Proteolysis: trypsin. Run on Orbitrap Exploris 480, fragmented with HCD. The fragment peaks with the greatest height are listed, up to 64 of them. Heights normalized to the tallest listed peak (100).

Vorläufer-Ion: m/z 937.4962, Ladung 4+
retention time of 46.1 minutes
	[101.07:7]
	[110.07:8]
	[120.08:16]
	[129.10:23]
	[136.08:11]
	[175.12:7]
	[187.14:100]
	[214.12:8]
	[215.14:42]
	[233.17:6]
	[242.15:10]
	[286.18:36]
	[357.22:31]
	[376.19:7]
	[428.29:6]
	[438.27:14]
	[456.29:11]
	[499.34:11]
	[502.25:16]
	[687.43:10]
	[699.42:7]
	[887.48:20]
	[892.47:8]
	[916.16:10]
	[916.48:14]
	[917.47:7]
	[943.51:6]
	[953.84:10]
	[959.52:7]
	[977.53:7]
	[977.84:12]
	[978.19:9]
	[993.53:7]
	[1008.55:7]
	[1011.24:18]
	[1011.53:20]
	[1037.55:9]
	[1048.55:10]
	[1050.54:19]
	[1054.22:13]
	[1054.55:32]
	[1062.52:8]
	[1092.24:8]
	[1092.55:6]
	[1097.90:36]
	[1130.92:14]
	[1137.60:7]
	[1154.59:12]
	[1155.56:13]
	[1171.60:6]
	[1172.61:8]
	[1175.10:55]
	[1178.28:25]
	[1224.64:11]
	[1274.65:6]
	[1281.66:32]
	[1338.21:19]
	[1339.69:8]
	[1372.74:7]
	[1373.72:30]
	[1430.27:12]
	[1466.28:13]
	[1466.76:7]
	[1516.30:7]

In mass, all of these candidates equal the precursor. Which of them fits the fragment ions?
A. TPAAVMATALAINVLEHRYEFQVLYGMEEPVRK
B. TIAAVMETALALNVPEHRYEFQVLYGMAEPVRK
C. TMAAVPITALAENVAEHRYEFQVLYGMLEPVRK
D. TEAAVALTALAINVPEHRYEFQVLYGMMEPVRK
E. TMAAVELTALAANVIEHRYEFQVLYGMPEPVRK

Answer: B (TIAAVMETALALNVPEHRYEFQVLYGMAEPVRK). Matches among the b and y ions: 4 for A, 26 for B, 1 for C, 2 for D and 10 for E.

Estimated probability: 99%
Ions assigned: 499.34 (y4), 699.42 (y6), 887.48 (y8), 1050.54 (y9), 993.53 (y16 2+), 1175.10 (y19 2+), 1224.64 (y20 2+), 1281.66 (y21 2+), 1338.21 (y22 2+), 892.47 (y22 3+), 1373.72 (y23 2+), 916.16 (y23 3+), 1430.27 (y24 2+), 953.84 (y24 3+), 977.53 (y25 3+), 1516.30 (y26 2+), 1054.22 (y27 3+), 1097.90 (y28 3+), 1130.92 (y29 3+), 1154.59 (y30 3+), 1178.28 (y31 3+), 215.14 (b2), 286.18 (b3), 357.22 (b4), 456.29 (b5), 959.52 (b18 2+), 129.10 (y1-H2O), 1372.74 (y12-H2O), 438.27 (b5-H2O), 1054.55 (b11-H2O), 187.14 (a2), 428.29 (a5), 214.12 (internal NV), 242.15 (internal AAV), 101.07 (Imm-Q), 110.07 (Imm-H), 120.08 (Imm-F), 136.08 (Imm-Y)